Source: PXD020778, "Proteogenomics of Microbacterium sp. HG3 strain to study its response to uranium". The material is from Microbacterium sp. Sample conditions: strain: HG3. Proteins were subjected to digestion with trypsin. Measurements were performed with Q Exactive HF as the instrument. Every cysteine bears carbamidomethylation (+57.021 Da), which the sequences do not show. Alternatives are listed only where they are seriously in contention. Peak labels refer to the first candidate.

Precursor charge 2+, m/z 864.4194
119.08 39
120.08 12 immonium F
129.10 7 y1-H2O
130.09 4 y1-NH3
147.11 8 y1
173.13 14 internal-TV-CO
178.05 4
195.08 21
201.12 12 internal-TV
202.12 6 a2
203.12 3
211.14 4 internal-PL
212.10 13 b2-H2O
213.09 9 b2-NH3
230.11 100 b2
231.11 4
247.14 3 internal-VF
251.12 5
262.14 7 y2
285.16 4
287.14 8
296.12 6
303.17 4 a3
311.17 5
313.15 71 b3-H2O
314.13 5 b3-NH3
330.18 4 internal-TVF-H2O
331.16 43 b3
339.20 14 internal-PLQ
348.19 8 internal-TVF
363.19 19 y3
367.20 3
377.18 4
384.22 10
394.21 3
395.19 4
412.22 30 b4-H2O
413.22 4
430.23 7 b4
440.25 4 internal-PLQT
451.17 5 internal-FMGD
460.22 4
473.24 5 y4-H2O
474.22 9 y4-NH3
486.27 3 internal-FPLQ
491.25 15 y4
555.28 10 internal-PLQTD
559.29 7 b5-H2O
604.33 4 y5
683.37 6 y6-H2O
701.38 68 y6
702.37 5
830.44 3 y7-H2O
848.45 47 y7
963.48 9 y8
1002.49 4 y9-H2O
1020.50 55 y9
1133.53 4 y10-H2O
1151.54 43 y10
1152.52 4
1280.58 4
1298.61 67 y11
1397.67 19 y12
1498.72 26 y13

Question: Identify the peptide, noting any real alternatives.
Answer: TQTVFMGDFPLQTDK
Match confidence: 99%